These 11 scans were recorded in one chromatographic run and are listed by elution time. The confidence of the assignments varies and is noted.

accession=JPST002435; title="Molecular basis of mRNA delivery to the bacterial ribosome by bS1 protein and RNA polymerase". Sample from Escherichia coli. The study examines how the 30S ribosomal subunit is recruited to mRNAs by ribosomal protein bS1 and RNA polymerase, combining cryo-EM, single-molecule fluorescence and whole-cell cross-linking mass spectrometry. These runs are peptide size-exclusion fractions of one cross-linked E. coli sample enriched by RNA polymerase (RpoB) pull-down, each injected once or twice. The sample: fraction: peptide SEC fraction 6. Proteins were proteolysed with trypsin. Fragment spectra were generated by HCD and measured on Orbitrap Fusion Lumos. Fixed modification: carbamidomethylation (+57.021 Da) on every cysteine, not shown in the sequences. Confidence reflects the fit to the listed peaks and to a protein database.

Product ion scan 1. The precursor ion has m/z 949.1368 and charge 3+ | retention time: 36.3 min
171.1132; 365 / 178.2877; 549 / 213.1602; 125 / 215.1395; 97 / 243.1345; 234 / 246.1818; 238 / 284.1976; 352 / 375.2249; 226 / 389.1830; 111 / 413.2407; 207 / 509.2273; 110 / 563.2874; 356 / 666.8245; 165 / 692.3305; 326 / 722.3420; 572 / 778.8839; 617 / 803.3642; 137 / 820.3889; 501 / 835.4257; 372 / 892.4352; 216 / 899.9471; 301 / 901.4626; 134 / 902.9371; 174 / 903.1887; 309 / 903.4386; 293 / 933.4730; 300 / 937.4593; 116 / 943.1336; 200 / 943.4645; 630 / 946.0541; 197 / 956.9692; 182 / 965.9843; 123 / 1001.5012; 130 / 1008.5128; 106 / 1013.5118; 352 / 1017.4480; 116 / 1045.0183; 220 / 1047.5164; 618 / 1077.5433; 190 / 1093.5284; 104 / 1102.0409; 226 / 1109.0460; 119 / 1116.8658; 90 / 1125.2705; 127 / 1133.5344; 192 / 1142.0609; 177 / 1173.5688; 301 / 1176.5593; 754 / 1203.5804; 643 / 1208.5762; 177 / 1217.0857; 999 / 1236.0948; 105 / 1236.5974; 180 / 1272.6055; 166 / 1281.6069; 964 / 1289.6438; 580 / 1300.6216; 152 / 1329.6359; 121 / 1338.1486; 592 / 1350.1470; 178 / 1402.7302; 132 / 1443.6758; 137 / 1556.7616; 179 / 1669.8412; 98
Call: AVIESE(me)NSAERDQLLENLQEGMEVK
Reliability: probable, 90%
Precursor mass error: +2.6 ppm
Bonds covered: 20 of 24
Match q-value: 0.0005
From protein: Small ribosomal subunit protein bS1 (rpsA, P0AG69)
Observed mass: 2844.389 Da
Ion assignments: b2+ = 171.11 | internal VI = 213.16 | internal IE-CO = 215.14 | internal IE = 243.13 | y2+ = 246.18 | b3+ = 284.20 | y3+ = 375.22 | b4+ = 413.24 | y5+ = 563.29 | y6+ = 692.33 | b13++ = 722.34 | b14++ = 778.88 | y7-NH3+ = 803.36 | y7+ = 820.39 | b15++ = 835.43 | y23+++ = 892.44 | b16++ = 899.95 | y15++ = 901.46 | y8+ = 933.47 | precursor-H2O+++ = 943.13 | precursor-NH3+++ = 943.46 | b17++ = 956.97 | y16++ = 965.98 | y17++ = 1001.50 | b18++ = 1013.51 | y18++ = 1045.02 | y9+ = 1047.52 | b19++ = 1077.54 | y19-NH3++ = 1093.53 | y19++ = 1102.04 | b20++ = 1142.06 | y20++ = 1173.57 | y10+ = 1176.56 | y21-NH3++ = 1208.58 | y21++ = 1217.09 | b22++ = 1236.09 | b22++ isotope = 1236.60 | y22++ = 1281.61 | y11+ = 1289.64 | b23++ = 1300.62 | y23-NH3++ = 1329.64 | y23++ = 1338.15 | b24++ = 1350.15 | y12+ = 1402.73 | b13+ = 1443.68 | b14+ = 1556.76 | b15+ = 1669.84

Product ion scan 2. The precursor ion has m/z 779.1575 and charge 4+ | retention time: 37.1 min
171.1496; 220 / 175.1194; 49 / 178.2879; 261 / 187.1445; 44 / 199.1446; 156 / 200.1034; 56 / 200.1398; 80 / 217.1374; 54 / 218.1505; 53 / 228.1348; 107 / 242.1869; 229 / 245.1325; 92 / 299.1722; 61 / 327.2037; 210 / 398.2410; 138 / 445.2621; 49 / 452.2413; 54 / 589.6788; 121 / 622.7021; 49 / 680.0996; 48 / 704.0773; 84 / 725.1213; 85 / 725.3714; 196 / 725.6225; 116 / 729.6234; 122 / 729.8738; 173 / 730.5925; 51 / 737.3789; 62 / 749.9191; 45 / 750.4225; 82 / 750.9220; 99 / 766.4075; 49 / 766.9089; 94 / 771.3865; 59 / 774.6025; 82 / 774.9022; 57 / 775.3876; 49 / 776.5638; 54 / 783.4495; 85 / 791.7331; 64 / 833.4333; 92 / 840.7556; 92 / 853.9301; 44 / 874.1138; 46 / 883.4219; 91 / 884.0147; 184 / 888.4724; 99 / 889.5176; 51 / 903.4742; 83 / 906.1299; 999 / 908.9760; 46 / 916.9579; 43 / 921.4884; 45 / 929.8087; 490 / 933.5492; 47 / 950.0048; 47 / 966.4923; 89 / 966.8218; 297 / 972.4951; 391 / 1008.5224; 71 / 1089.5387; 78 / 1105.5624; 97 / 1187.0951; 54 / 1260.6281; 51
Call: VVQAPVFYGHAQMVNFEALRPLAAEEAR
Reliability: probable, 90%
Precursor mass error: +3.0 ppm
Bonds covered: 9 of 27
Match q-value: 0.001
From protein: USG-1 protein (usg, P08390)
Observed mass: 3112.601 Da
Ion assignments: a2+ = 171.15 | y1+ = 175.12 | b2+ = 199.14 | internal QA = 200.10 | internal VQ-CO = 200.14 | internal VQ = 228.13 | internal VQA = 299.17 | b3+ = 327.20 | b4+ = 398.24 | y26++++ = 729.62 | y26++++ isotope = 729.87 | y20+++ = 737.38 | precursor-NH3++++ = 774.90 | y21+++ = 791.73 | y22+++ = 840.76 | y24+++ = 906.13 | y16++ = 908.98 | y25+++ = 929.81 | y26+++ = 972.50 | y18++ = 1008.52 | y20++ = 1105.56 | y21++ = 1187.10 | y22++ = 1260.63

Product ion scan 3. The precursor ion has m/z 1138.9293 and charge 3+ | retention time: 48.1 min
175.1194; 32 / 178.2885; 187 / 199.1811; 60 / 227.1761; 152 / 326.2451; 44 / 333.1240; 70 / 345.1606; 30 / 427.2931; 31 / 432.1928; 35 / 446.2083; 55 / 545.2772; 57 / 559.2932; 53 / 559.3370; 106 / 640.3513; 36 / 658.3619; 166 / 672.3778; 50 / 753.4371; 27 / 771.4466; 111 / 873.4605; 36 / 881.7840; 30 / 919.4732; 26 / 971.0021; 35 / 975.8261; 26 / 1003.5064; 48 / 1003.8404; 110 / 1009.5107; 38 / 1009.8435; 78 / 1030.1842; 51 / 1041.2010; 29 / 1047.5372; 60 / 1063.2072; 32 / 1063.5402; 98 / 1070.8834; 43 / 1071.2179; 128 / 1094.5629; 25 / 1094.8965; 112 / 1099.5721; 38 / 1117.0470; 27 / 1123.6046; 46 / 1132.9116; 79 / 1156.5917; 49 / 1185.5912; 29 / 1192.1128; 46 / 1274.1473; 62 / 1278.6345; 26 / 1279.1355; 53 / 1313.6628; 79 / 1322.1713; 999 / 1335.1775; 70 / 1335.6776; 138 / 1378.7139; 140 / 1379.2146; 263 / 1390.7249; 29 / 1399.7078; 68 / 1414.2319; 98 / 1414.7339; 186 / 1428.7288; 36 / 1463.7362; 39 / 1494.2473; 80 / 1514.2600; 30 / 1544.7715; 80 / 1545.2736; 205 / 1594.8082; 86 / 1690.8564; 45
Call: ILVTCALPYANGSIHLGHMLEHIQADVWVR at M+1
Reliability: secure, 99%
Bonds covered: 15 of 29
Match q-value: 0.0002
From protein: Methionine--tRNA ligase (metG, Q8X7E7)
Observed mass: 3413.766 Da (M+1 peak)
Ion assignments: y1+ = 175.12 | a2+ = 199.18 | b2+ = 227.18 | b3+ = 326.25 | internal TCA = 333.12 | internal CAL = 345.16 | b4+ = 427.29 | internal VTCA = 432.19 | internal TCAL = 446.21 | y4+ = 559.34 | b6-H2O+ = 640.35 | b6+ = 658.36 | b7-H2O+ = 753.44 | b7+ = 771.45 | y7+ = 873.46 | y16++ = 971.00 | y27+++ = 1030.18 | y28+++ = 1063.21 | y28+++ isotope = 1063.54 | y19++ = 1099.57 | y9+ = 1123.60 | precursor-NH3+++ = 1132.91 | y20++ = 1156.59 | y21++ = 1192.11 | y23-NH3++ = 1313.66 | y23++ = 1322.17 | y24++ = 1378.71 | y24++ isotope = 1379.21 | y25++ = 1414.23 | y25++ isotope = 1414.73 | y26++ = 1494.25 | y27++ = 1544.77 | y27++ isotope = 1545.27 | y14+ = 1690.86

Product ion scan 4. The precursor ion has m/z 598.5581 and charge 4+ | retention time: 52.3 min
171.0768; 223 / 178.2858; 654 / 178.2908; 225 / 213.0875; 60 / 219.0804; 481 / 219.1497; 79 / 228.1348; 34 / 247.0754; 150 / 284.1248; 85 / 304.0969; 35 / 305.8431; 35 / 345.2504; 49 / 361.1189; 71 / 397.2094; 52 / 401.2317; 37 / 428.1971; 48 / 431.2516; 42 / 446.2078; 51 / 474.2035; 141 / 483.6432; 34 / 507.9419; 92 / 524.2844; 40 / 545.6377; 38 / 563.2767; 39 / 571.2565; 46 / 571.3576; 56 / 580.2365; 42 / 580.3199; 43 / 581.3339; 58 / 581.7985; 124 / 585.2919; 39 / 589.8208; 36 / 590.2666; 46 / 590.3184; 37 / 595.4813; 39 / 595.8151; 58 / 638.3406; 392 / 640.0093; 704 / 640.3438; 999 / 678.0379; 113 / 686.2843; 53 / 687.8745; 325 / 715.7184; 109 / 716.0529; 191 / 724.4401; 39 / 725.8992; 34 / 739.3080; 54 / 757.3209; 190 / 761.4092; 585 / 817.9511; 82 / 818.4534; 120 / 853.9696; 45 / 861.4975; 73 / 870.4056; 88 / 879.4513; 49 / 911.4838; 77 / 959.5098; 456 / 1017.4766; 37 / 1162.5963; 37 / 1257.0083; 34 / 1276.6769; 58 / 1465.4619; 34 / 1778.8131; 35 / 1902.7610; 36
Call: DMGGLPDALFVIDADHE(me)HIAIK
Reliability: uncertain, 45%
Other candidates: DMGGLPDALFVIDADHEHIAIK(me) (outside chance, 15%)
Positional isomers that this scan does not fully resolve.
Observed mass: 2390.203 Da
Ion assignments (first sequence): internal PD = 213.09 | a2+ = 219.08 | internal GGL = 228.13 | b2+ = 247.08 | internal PDA = 284.12 | b3+ = 304.10 | b4+ = 361.12 | internal LPDA = 397.21 | y7++ = 431.25 | a5+ = 446.21 | b5+ = 474.20 | y13+++ = 507.94 | y9++ = 524.28 | y14+++ = 545.64 | b6+ = 571.26 | y10++ = 581.80 | y11++ = 638.34 | y17+++ = 640.01 | y17+++ isotope = 640.34 | b7+ = 686.28 | y12++ = 687.87 | y20+++ = 715.72 | y20+++ isotope = 716.05 | y6+ = 724.44 | b8-H2O+ = 739.31 | b8+ = 757.32 | y13++ = 761.41 | y14++ = 817.95 | y14++ isotope = 818.45 | y7+ = 861.50 | b9+ = 870.41 | y17++ = 959.51 | b10+ = 1017.48 | y10+ = 1162.60

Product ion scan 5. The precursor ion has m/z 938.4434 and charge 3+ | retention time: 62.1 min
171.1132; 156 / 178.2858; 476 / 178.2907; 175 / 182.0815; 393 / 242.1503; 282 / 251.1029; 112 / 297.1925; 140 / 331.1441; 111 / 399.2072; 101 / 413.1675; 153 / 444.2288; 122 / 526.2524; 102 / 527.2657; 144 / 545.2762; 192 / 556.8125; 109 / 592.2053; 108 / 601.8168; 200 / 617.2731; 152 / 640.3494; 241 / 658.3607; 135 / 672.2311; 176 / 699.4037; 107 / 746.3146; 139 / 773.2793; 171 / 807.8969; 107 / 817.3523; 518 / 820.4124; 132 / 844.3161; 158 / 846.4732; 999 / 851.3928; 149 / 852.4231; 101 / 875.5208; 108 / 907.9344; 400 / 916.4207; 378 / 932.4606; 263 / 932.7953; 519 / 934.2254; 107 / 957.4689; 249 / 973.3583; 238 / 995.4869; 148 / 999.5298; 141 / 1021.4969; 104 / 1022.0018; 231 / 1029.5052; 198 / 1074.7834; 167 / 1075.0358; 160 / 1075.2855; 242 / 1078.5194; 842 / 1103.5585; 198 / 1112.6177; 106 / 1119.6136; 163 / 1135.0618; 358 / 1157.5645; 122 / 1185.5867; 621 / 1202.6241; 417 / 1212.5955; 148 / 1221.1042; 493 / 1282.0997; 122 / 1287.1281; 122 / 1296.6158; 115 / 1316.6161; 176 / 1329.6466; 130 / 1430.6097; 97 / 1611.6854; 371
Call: KLAEVTGFPCVPAEDLIEATSDCGAY
Reliability: probable, 90%
Precursor mass error: +5.3 ppm
Bonds covered: 10 of 25
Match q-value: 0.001
From protein: Aspartate ammonia-lyase (aspA, Q8XDS0)
Observed mass: 2812.308 Da
Ion assignments: y1+ = 182.08 | internal PAED = 413.17 | internal PAEDL = 526.25 | b11++ = 601.82 | y6+ = 672.23 | b7+ = 699.40 | y7+ = 773.28 | b15++ = 807.90 | y8+ = 844.32 | b8+ = 846.47 | y9+ = 973.36 | b10+ = 1103.56 | b11+ = 1202.62 | b25++ = 1316.62 | y15+ = 1611.69

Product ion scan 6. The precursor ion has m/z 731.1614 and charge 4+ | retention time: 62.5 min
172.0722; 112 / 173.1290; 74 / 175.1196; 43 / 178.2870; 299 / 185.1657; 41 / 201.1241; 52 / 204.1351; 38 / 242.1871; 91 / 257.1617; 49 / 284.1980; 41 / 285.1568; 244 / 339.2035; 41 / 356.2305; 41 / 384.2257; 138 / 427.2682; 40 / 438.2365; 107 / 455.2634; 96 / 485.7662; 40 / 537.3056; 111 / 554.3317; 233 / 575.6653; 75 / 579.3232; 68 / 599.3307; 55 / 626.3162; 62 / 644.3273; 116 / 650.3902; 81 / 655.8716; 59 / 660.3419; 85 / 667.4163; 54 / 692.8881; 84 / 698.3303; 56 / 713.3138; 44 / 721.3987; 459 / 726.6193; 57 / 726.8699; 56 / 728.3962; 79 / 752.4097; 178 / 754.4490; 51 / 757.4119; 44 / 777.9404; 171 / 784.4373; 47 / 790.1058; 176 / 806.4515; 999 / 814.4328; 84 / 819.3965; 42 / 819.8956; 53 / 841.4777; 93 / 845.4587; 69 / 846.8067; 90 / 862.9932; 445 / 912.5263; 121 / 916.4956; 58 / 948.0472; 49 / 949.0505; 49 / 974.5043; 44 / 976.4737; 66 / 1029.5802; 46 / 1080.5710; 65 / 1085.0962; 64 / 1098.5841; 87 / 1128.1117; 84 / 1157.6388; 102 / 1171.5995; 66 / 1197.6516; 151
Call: GNLVAVISN(deam)GTAVLGLGNIGALAGKPVMEGK
Reliability: probable, 95%
Precursor mass error: +3.7 ppm
Bonds covered: 20 of 30
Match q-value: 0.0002
From protein: NADP-dependent malic enzyme (maeB, P76558)
Observed mass: 2920.616 Da
Ion assignments: b2+ = 172.07 | internal IS-CO = 173.13 | internal IS = 201.12 | y2+ = 204.14 | a3+ = 257.16 | internal LVA = 284.20 | b3+ = 285.16 | a4+ = 356.23 | b4+ = 384.23 | a5+ = 427.27 | b5-NH3+ = 438.24 | b5+ = 455.26 | b6-NH3+ = 537.31 | b6+ = 554.33 | y18+++ = 575.67 | y12++ = 579.32 | b7-NH3+ = 650.39 | y6+ = 660.34 | b7+ = 667.42 | y14++ = 692.89 | y15++ = 721.40 | y24+++ = 752.41 | b8+ = 754.45 | y16++ = 777.94 | y25+++ = 790.11 | y17++ = 806.45 | y8+ = 845.46 | y27+++ = 846.81 | y18++ = 862.99 | y19++ = 912.53 | y9+ = 916.50 | y20++ = 948.05 | y10+ = 1029.58 | b12-H2O+ = 1080.57 | b12+ = 1098.58 | y24++ = 1128.11 | y12+ = 1157.64 | b13+ = 1197.65

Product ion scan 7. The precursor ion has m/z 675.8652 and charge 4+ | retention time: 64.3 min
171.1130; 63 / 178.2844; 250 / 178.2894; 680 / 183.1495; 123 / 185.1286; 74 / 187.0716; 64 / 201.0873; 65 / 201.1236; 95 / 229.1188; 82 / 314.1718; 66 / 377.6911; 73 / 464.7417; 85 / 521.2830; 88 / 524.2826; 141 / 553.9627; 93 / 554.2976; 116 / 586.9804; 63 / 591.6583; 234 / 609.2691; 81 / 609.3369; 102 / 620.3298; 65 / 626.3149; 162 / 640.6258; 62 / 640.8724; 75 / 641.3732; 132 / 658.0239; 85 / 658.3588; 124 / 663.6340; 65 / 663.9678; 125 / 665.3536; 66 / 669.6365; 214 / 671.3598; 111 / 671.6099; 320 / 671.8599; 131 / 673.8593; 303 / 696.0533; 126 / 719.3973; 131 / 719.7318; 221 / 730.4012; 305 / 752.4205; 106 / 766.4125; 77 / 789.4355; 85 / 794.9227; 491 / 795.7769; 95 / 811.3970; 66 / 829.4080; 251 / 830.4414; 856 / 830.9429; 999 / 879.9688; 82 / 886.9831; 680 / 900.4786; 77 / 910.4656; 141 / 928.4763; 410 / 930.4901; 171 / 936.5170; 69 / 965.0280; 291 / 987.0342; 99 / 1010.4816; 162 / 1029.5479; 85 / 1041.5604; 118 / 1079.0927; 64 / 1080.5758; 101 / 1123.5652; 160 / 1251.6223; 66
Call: LGSNGLTEGVLAEIEQALEHHELIK
Reliability: probable, 90%
Precursor mass error: +6.9 ppm
Bonds covered: 10 of 24
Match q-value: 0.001
From protein: RNA-binding protein YhbY (yhbY, P0AGK6)
Observed mass: 2699.432 Da
Ion assignments: b2+ = 171.11 | internal LA = 185.13 | internal EG = 187.07 | internal AE = 201.09 | internal LAE = 314.17 | b6-H2O+ = 524.28 | y14+++ = 553.96 | y14+++ isotope = 554.30 | y15+++ = 591.66 | y10++ = 609.34 | b7-NH3+ = 626.31 | precursor-H2O++++ = 671.36 | precursor-NH3++++ = 671.61 | precursor-NH3++++ isotope = 671.86 | y11++ = 673.86 | y12++ = 730.40 | y13++ = 794.92 | b9-H2O+ = 811.40 | b9+ = 829.41 | y14++ = 830.44 | y14++ isotope = 830.94 | y15++ = 886.98 | a10+ = 900.48 | b10-H2O+ = 910.47 | b10+ = 928.48 | y16++ = 936.52 | y17++ = 965.03 | y18++ = 1029.55 | b11+ = 1041.56

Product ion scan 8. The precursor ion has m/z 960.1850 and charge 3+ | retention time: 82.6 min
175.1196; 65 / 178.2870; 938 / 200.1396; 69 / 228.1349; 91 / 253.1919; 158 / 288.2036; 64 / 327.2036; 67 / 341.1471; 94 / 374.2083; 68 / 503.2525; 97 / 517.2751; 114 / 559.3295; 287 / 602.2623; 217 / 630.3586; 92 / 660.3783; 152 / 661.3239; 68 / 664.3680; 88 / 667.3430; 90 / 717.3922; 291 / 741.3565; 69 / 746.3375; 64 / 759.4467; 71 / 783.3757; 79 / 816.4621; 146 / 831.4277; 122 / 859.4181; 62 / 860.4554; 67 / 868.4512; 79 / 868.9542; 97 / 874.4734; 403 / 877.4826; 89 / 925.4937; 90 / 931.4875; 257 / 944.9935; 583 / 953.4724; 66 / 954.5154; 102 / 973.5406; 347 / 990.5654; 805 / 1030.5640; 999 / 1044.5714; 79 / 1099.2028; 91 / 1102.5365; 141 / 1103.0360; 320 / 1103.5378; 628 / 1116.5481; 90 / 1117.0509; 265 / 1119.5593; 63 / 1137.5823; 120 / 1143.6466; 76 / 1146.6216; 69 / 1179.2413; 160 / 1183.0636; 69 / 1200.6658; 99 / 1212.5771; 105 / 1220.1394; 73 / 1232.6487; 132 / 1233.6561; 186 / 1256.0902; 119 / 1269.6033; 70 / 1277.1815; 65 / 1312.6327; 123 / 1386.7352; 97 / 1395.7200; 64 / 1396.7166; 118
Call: no reliable match
Observed mass: 2877.533 Da

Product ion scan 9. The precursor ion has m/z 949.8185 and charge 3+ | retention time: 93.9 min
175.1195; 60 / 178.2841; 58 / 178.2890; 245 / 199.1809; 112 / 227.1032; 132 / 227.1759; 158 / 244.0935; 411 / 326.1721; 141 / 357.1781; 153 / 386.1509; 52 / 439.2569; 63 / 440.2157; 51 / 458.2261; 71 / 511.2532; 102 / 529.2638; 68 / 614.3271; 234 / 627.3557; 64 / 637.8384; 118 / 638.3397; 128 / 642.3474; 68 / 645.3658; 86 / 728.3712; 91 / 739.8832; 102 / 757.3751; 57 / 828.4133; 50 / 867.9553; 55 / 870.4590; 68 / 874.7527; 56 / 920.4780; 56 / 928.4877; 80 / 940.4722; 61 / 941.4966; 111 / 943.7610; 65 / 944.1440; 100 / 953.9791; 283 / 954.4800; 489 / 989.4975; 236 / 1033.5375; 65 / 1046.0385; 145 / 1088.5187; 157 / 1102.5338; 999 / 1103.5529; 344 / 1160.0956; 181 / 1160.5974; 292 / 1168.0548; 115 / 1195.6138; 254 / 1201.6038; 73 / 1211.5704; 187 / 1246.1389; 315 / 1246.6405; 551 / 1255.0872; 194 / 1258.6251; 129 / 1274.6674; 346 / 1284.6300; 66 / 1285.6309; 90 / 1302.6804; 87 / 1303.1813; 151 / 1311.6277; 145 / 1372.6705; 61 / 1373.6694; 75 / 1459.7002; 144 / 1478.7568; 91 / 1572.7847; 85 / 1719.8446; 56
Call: DQITALDLAGDE(me)LGFPGSLFLSHFNR
Reliability: probable, 85%
Precursor mass error: +3.4 ppm
Bonds covered: 13 of 25
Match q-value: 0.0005
From protein: Adenosine deaminase (add, Q8X661)
Observed mass: 2846.434 Da
Ion assignments: y1+ = 175.12 | b2+ = 244.09 | b3+ = 357.18 | b4-H2O+ = 440.22 | b4+ = 458.23 | b5-H2O+ = 511.25 | b5+ = 529.26 | y11++ = 637.84 | y11++ isotope = 638.34 | b6+ = 642.35 | y13++ = 739.88 | b7+ = 757.38 | y15++ = 867.96 | b8+ = 870.46 | y7+ = 920.48 | b9+ = 941.50 | precursor-NH3+++ = 944.14 | y17++ = 953.98 | y17++ isotope = 954.48 | y18++ = 989.50 | y19++ = 1046.04 | y20++ = 1103.55 | y21++ = 1160.10 | y10-NH3+ = 1160.60 | y22++ = 1195.61 | y23++ = 1246.14 | y23++ isotope = 1246.64 | y11+ = 1274.67 | y24++ = 1302.68 | y24++ isotope = 1303.18 | y13+ = 1478.76

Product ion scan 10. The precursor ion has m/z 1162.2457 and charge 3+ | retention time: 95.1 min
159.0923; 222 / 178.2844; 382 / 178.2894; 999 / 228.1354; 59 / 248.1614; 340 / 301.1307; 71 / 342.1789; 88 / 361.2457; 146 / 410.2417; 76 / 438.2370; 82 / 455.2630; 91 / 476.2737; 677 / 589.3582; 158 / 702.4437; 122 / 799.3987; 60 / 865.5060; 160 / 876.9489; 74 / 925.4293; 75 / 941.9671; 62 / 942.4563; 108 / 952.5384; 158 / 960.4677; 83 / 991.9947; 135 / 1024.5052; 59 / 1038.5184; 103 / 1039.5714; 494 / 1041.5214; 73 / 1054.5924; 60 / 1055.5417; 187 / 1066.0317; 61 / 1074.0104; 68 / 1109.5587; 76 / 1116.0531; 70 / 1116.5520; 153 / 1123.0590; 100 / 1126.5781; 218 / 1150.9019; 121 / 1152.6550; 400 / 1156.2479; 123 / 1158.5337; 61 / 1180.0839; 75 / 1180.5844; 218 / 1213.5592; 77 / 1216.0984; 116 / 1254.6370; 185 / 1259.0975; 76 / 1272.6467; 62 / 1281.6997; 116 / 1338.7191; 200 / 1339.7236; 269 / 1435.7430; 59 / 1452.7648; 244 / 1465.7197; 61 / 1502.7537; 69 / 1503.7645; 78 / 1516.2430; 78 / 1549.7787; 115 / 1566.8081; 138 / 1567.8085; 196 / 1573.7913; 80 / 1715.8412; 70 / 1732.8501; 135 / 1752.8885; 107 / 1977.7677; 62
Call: GGLNLTNEE(me)LAQTFTEWNNGELSSYLIDITK
Reliability: probable, 85%
Precursor mass error: +3.1 ppm
Bonds covered: 23 of 30
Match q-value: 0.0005
From protein: 6-phosphogluconate dehydrogenase, decarboxylating (gnd, P00350)
Observed mass: 3483.715 Da
Ion assignments: imm. W = 159.09 | b3+ = 228.14 | y2+ = 248.16 | internal WN = 301.13 | b4+ = 342.18 | y3+ = 361.25 | b5-NH3+ = 438.24 | b5+ = 455.26 | y4+ = 476.27 | y5+ = 589.36 | y6+ = 702.44 | b8+ = 799.40 | y7+ = 865.51 | y15++ = 876.95 | b9-NH3+ = 925.43 | b9+ = 942.46 | y8+ = 952.54 | y17++ = 991.99 | b10-NH3+ = 1038.52 | y9+ = 1039.57 | b10+ = 1055.54 | b11-NH3+ = 1109.56 | y19++ = 1116.05 | y19++ isotope = 1116.55 | b11+ = 1126.58 | y10+ = 1152.66 | precursor-H2O+++ = 1156.25 | y20++ = 1180.08 | b12+ = 1254.64 | y11+ = 1281.70 | y12+ = 1338.72 | y12+ isotope = 1339.72 | y13-NH3+ = 1435.74 | y13+ = 1452.76 | b14+ = 1502.75 | b14+ isotope = 1503.76 | y14-NH3+ = 1549.78 | y14+ = 1566.81 | y14+ isotope = 1567.81 | b16+ = 1732.85 | y15+ = 1752.89

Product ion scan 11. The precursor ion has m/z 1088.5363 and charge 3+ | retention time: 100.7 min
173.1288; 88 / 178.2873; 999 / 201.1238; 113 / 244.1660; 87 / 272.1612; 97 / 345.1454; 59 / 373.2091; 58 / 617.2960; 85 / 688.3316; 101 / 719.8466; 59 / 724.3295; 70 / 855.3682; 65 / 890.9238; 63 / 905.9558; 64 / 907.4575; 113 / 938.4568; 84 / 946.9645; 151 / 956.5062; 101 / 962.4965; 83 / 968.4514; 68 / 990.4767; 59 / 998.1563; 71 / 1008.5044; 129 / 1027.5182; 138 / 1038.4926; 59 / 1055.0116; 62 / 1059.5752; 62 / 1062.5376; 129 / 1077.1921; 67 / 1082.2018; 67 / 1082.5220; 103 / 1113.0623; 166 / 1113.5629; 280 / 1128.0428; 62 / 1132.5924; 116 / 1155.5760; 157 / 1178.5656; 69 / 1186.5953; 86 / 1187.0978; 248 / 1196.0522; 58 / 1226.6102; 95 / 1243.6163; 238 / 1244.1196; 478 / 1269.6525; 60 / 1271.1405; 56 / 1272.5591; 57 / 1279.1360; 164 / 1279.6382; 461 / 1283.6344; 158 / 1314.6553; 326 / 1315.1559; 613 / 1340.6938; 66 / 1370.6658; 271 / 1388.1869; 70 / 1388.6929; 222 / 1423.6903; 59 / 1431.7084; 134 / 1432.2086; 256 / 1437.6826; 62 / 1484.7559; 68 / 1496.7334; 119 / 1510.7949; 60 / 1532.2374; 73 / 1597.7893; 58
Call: SLAESFAANFTAELDNAGLAHGTVQWFAAPR at M+1
Reliability: probable, 85%
Bonds covered: 16 of 30
From protein: Glycine--tRNA ligase beta subunit (glyS, P67031)
Observed mass: 3262.587 Da (M+1 peak)
Ion assignments: a2+ = 173.13 | b2+ = 201.12 | a3+ = 244.17 | b3+ = 272.16 | b6-H2O+ = 617.30 | b7-H2O+ = 688.33 | y17++ = 905.96 | y18++ = 962.50 | b10+ = 1038.49 | y20++ = 1062.54 | precursor-H2O+++ = 1082.20 | precursor-NH3+++ = 1082.52 | y21++ = 1113.06 | y21++ isotope = 1113.56 | y10+ = 1132.59 | y22++ = 1186.60 | y22++ isotope = 1187.10 | y23++ = 1243.62 | y23++ isotope = 1244.12 | y11+ = 1269.65 | y24++ = 1279.14 | y24++ isotope = 1279.64 | y25++ = 1314.66 | y25++ isotope = 1315.16 | y12+ = 1340.69 | y26++ = 1388.19 | y26++ isotope = 1388.69 | y27++ = 1431.71 | y27++ isotope = 1432.21 | y14+ = 1510.79